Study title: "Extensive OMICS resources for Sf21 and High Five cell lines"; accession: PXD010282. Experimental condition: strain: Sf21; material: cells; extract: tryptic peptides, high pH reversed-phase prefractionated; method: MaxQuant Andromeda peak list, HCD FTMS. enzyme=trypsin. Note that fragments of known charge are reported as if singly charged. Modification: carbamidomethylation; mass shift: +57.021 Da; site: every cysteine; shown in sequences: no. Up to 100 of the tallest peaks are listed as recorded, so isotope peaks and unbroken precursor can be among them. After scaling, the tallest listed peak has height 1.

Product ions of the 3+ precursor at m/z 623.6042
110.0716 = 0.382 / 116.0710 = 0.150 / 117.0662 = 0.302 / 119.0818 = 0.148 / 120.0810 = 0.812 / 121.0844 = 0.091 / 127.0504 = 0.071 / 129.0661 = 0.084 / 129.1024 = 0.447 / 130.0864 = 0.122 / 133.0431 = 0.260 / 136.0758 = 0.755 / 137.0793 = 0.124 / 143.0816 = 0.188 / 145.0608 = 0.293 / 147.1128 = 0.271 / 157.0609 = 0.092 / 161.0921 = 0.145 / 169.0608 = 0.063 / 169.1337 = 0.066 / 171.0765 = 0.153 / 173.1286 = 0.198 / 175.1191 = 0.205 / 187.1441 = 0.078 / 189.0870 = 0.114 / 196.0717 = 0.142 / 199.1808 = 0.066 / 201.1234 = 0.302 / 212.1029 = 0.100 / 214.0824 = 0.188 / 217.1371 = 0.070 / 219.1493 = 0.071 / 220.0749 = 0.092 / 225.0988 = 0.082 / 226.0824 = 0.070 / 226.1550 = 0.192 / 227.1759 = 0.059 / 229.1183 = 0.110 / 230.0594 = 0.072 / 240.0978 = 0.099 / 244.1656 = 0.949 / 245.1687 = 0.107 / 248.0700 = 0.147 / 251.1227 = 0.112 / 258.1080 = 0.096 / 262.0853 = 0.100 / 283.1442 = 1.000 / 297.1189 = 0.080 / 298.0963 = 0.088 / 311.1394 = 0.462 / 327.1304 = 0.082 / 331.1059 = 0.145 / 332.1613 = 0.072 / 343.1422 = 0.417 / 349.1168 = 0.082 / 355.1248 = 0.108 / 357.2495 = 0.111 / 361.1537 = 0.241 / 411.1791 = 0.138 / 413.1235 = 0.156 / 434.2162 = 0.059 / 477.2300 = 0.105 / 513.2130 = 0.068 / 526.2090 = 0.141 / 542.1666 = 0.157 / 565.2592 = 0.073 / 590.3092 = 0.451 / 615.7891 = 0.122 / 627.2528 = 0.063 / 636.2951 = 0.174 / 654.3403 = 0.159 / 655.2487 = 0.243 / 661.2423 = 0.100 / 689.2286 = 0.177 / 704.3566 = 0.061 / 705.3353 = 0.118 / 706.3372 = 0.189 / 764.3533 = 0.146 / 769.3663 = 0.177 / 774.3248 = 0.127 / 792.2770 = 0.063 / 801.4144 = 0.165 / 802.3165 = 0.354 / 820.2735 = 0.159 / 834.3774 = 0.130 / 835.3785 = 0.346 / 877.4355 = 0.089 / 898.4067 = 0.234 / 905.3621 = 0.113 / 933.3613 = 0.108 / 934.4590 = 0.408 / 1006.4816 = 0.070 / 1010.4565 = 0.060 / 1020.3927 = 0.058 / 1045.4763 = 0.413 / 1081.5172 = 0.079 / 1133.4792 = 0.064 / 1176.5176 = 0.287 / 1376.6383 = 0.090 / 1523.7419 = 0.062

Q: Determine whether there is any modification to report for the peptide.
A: No, none.

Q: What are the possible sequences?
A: GSSTCSLMFEDCHIPK - 0.99

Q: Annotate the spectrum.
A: 147.11 y1, 244.17 y2, 357.25 y3, 654.34 y5, 769.37 y6, 898.41 y7, 1045.48 y8, 1176.52 y9, 1376.64 y11, 145.06 b2, 129.10 y1-H2O, 130.09 y1-NH3, 226.16 y2-H2O, 636.30 y10-H2O 2+, 127.05 b2-H2O, 214.08 b3-H2O, 117.07 a2, 331.11 STC-H2O internal, 332.16 SLM internal, 343.14 CSL-H2O internal, 349.12 STC internal, 361.15 CSL internal, 411.18 CHI internal, 413.12 DCH internal, 526.21 DCHI internal, 542.17 EDCH internal, 110.07 H immonium, 120.08 F immonium, 133.04 C(cam) immonium, 121.08 F immonium isotope, 245.17 y2 isotope